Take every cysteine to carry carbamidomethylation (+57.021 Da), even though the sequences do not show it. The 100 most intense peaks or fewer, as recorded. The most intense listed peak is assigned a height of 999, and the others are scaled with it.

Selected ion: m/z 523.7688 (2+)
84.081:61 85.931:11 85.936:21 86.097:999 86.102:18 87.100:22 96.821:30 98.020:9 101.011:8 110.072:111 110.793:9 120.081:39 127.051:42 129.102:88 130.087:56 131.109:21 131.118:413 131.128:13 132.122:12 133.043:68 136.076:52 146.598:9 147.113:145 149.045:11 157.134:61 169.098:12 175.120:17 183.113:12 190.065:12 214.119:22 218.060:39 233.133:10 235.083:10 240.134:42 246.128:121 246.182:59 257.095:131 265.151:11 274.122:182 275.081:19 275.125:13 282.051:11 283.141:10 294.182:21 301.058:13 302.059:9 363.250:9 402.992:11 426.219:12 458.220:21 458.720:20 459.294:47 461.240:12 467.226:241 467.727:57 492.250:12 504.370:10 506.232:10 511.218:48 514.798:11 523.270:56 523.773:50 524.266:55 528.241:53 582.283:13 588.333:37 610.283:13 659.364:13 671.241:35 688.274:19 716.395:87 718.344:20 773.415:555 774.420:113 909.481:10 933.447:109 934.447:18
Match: ICGGAENVVK, probability 0.99
Mods: only the fixed ones; Molecular formula: C43H75N13O15S; Error: +0.4 ppm; Backbone bonds with an ion: 7 of 9; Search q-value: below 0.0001; Protein match: Prophage lipoprotein Bor homolog (borD, P77330); Precursor neutral mass: 1045.523 Da; Order not fixed by the main ion series: G4-A5, N7-V8
Identified fragments: y1 at 147.113 | y2 at 246.182 | y4 at 459.294 | y5 at 588.333 | y7 at 716.395 | y8 at 773.415 | y9 at 933.447 | y9²⁺ at 467.226 | b2 at 274.122 | y1-H2O at 129.102 | y1-NH3 at 130.087 | y9-H2O²⁺ at 458.220 | a2 at 246.128 | prec²⁺ at 523.773 | internal-CG-CO at 190.065 | internal-NV at 214.119 | internal-CG at 218.060 | internal-CGG at 275.081 | imm K-NH3 at 84.081 | imm L/I at 86.097 | imm C(cam) at 133.043 | imm L/I isotope at 87.100 | b2 isotope at 275.125 | y9-H2O²⁺ isotope at 458.720 | y9²⁺ isotope at 467.727 | y8 isotope at 774.420 | y9 isotope at 934.447

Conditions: Species: Escherichia coli. Benchmark for protein-based stable isotope probing (Protein-SIP) algorithms. Escherichia coli was grown to near-complete labeling on M9 glucose in which 1% or 10% of the glucose was single-carbon (13C2) or fully labeled (13C1-6) 13C glucose, in triplicate cultures. Labeled cells were then mixed with unlabeled cells at fixed ratios (50% to 99% unlabeled) to test quantification of partial labeling. The sample: strain: K-12; material: cell pellet; medium: M9 minimal medium with glucose. The proteins were cleaved with trypsin. Fragmentation by HCD; spectra measured on Q Exactive Plus.